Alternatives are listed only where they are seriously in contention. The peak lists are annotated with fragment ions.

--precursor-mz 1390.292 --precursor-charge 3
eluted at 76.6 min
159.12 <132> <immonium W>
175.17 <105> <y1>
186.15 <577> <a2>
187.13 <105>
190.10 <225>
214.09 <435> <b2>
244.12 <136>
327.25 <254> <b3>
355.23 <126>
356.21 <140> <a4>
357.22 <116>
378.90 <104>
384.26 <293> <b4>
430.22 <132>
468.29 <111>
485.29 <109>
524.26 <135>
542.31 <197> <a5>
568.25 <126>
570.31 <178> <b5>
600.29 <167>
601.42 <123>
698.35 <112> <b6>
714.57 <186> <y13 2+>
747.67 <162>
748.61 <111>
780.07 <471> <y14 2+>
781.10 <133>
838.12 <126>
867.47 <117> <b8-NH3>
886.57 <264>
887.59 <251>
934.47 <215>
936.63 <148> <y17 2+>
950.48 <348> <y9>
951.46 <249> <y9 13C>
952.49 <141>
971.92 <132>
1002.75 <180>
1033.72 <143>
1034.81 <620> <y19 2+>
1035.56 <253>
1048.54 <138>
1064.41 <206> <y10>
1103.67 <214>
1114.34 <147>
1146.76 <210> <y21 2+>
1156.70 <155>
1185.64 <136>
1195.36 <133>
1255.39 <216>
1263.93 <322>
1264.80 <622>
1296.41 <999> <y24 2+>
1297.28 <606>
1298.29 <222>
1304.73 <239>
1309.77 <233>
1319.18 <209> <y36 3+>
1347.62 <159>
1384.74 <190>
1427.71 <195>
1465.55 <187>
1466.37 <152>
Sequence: NVLGWQDANSTEFDPTTSHPVVVDMPEHNPGQMGGTM[+15.9949]R as its M+1 isotope, 0.65; else NVLGWQDANSTEFDPTTSHPVVVDMPEHN[+0.9840]PGQM[+15.9949]GGTMR, 0.05; else NVLGWQDANSTEFDPTTSHPVVVDMPEHNPGQ[+0.9840]MGGTM[+15.9949]R, 0.05; else other, 0.25

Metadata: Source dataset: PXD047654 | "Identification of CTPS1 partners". Sample: Homo sapiens. Recorded for this sample: strain: HEK293T; material: cells; extract: GFP-Trap immunoprecipitate, on-bead tryptic digest. Digested with trypsin. Acquisition details: instrument Orbitrap Fusion, fragmentation HCD. Fragments were measured at unit resolution, so match them within 0.5 m/z.